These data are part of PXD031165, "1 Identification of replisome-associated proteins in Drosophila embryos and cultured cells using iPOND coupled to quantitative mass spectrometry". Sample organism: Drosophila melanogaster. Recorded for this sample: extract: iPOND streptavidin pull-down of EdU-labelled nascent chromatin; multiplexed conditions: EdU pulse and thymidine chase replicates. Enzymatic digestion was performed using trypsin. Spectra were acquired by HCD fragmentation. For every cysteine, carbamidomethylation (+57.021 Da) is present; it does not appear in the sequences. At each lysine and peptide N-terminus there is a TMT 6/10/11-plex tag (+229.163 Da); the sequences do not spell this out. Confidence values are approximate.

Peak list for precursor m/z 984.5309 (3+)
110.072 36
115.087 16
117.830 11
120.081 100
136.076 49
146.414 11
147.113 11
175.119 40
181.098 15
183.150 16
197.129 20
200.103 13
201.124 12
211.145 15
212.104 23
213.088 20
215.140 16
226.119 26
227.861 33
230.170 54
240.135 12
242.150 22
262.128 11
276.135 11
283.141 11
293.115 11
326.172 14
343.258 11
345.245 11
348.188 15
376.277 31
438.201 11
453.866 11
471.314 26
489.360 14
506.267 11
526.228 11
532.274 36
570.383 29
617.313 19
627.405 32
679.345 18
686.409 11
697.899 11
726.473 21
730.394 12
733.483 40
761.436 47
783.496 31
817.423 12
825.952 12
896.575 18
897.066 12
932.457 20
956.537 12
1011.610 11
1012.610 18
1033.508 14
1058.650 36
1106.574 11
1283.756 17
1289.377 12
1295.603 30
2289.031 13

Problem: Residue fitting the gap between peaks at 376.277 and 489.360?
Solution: The separation is 113.083, consistent with leucine or isoleucine (L/I) at residue mass 113.084.

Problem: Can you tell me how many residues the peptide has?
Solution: Peptide length = 22 residues.

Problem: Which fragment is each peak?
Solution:
y_1 +K: 376.28
y_2 +L: 489.36
y_4 +PF: 733.48
y_7 +PDL: 1058.65
y_9 +PQ: 1283.76
b_4: 617.31
b_5 +I: 730.39
b_6 +S: 817.42
b_7 +D: 932.46
b_8 +T: 1033.51
b_10 +FD: 1295.60
int PDL: 326.17
int PQPD: 438.20
F immonium: 120.08
tag ion: 230.17

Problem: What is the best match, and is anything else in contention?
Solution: EGSNISDTFDIFLPQPDLPFLK
Reliability: 99%

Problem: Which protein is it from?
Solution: E3 ubiquitin-protein ligase msl-2 (msl-2, P50534), residues 147 to 168; number of other genes with the same peptide: 1.

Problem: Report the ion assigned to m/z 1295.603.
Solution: You are looking at b_10 at m/z 1295.603, which corresponds to the first 10 residues (EGSNISDTFD), charge 1+.